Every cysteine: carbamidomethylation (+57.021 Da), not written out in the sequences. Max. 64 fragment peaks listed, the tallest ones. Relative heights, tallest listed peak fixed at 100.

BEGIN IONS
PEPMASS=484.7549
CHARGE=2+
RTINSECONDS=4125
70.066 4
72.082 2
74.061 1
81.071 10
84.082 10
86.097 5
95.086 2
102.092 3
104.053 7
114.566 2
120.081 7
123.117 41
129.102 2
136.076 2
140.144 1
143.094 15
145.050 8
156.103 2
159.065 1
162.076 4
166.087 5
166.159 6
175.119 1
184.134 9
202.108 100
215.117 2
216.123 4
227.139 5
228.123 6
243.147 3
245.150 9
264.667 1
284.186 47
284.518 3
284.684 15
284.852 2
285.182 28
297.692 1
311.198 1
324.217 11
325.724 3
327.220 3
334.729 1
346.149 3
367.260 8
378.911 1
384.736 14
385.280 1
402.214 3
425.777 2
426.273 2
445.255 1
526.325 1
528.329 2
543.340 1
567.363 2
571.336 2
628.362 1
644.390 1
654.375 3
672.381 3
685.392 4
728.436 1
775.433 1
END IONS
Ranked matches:
- RAVPFTMF: 0.35
- other: 0.65
Fragment annotation: 70.066 (P immonium) | 72.082 (V immonium) | 74.061 (T immonium) | 104.053 (M immonium) | 120.081 (F immonium) | 166.087 (y1+) | 327.220 (b3+) | 402.214 (b7++) | 543.340 (a5+) | 571.336 (b5+) | 644.390 (a6+) | 654.375 (b6-H2O+) | 672.381 (b6+)

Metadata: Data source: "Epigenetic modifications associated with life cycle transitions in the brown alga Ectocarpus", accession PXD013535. organism=Ectocarpus siliculosus. Recorded for this sample: strain: Ec32; material: histones from isolated nuclei; extract: acid-extracted histones, SDS-PAGE gel band, protease digest. The digesting enzyme was trypsin. The measurements used Q Exactive HF-X as the mass spectrometer and HCD for fragmentation.